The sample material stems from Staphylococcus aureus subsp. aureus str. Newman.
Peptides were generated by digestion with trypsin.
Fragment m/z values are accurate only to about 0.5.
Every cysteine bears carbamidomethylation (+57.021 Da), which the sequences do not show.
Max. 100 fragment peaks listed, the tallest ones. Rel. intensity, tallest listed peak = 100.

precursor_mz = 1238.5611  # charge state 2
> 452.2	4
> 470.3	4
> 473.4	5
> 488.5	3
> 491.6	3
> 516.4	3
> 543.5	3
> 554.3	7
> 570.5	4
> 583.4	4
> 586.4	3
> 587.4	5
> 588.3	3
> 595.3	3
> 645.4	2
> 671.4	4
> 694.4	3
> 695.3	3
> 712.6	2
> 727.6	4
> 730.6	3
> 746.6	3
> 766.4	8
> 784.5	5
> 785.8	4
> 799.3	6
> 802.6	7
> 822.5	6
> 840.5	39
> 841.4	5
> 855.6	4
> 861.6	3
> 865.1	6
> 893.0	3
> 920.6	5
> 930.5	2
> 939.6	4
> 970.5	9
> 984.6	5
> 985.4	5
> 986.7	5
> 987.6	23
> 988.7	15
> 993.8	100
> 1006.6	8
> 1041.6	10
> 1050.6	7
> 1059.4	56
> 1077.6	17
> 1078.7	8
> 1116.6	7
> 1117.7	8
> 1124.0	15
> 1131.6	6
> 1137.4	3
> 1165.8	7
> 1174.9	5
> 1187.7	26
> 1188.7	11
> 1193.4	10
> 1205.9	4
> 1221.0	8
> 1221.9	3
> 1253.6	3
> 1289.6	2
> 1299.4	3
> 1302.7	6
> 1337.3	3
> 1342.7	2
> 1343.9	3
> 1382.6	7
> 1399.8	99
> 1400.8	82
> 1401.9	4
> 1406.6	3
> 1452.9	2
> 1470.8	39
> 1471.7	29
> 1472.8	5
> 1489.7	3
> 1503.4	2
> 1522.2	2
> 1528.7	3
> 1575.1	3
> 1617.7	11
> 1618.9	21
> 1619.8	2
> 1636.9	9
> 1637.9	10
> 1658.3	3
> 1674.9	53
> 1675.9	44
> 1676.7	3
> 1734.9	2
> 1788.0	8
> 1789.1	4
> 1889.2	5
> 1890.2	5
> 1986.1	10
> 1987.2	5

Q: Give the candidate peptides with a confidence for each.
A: TEEMPTLGFAPDAEFPCIHGEK (99%)

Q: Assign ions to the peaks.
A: 470.3 [y(4)] | 583.4 [y(5)] | 840.5 [y(7)] | 987.6 [y(8)] | 1116.6 [y(9)] | 1187.7 [y(10)] | 1302.7 [y(11)] | 1399.8 [y(12)] | 1470.8 [y(13)] | 1617.7 [y(14)] | 1674.9 [y(15)] | 1788.0 [y(16)] | 1986.1 [y(18)] | 993.8 [y(18)++] | 1059.4 [y(19)++] | 1124.0 [y(20)++] | 802.6 [b(7)] | 1006.6 [b(9)] | 1077.6 [b(10)] | 1289.6 [b(12)] | 1489.7 [b(14)] | 1636.9 [b(15)] | 822.5 [y(7)-H2O] | 970.5 [y(8)-NH3] | 1452.9 [y(13)-H2O] | 473.4 [b(4)-H2O] | 570.5 [b(5)-H2O] | 671.4 [b(6)-H2O] | 784.5 [b(7)-H2O] | 1342.7 [b(13)-H2O] | 1618.9 [b(15)-H2O] | 988.7 [y(8) 13C] | 1078.7 [b(10) 13C] | 1188.7 [y(10) 13C] | 1400.8 [y(12) 13C] | 1619.8 [b(15)-H2O 13C] | 1637.9 [b(15) 13C] | 1675.9 [y(15) 13C] | 1789.1 [y(16) 13C] | 1987.2 [y(18) 13C]